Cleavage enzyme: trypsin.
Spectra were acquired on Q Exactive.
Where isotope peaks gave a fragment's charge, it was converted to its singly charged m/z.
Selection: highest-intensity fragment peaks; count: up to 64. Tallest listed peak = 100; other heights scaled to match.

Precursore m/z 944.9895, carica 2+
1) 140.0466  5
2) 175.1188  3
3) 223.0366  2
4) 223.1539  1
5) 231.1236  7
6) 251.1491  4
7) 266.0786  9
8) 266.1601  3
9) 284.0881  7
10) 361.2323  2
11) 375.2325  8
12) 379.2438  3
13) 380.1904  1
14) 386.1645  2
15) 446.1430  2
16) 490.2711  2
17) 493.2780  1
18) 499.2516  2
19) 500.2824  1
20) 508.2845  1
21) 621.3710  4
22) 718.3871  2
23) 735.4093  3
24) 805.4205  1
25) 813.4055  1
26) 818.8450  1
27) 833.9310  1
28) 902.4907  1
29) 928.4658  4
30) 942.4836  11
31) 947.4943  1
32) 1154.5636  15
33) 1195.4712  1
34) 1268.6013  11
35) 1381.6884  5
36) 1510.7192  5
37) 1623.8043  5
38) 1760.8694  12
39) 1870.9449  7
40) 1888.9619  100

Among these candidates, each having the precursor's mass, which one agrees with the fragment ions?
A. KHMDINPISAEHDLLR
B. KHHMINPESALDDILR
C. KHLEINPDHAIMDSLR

Which one? C, KHLEINPDHAIMDSLR.

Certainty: firm, 99%
Peaks accounted for:
y1+ 175.12
b2+ 266.16
b3-H2O+ 361.23
y3+ 375.23
b3+ 379.24
internal-HLE 380.19
internal-HLEI 493.28
b4+ 508.28
b5+ 621.37
b6-NH3+ 718.39
b6+ 735.41
y7+ 805.42
y8+ 942.48
b8+ 947.49
y10+ 1154.56
y11+ 1268.60
y12+ 1381.69
y13+ 1510.72
y14+ 1623.80
y15+ 1760.87
parent+ 1888.96